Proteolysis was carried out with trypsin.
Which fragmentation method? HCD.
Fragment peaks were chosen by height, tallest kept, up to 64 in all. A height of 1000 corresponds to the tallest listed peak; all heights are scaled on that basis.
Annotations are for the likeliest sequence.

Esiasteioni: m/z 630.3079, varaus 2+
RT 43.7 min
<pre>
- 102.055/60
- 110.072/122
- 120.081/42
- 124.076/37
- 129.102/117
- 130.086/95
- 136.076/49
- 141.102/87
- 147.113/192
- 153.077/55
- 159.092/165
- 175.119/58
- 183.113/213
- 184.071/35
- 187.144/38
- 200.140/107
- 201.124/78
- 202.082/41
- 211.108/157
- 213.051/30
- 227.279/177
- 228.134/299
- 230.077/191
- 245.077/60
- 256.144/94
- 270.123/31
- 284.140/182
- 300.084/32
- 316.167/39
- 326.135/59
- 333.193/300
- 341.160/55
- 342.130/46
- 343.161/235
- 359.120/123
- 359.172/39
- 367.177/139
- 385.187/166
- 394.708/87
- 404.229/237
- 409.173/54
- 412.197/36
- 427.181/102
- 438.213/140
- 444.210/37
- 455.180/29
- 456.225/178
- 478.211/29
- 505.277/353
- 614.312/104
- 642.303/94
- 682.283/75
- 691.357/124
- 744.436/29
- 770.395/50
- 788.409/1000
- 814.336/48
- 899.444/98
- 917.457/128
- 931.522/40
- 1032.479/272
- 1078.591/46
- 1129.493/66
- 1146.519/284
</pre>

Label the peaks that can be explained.
147.11 y1, 333.19 y2, 404.23 y3, 505.28 y4, 691.36 y5, 788.41 y6, 394.71 y6++, 917.46 y7, 1032.48 y8, 1146.52 y9, 228.13 b2, 343.16 b3, 129.10 y1-H2O, 130.09 y1-NH3, 316.17 y2-NH3, 770.40 y6-H2O, 899.44 y7-H2O, 1129.49 y9-NH3, 211.11 b2-NH3, 326.14 b3-NH3, 455.18 b4-NH3, 200.14 a2, 202.08 ND-CO internal, 230.08 ND internal, 245.08 DE internal, 256.14 PW-CO internal, 284.14 PW internal, 341.16 WTA-H2O internal, 342.13 DEP internal, 359.12 NDE internal, 359.17 WTA internal, 367.18 PWT-H2O internal, 385.19 PWT internal, 456.23 PWTA internal, 642.30 PWTAW internal, 102.06 imm(E), 159.09 imm(W)

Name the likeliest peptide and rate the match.
INDEPWTAWK
P(correct): 0.99

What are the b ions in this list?
b2 and b3.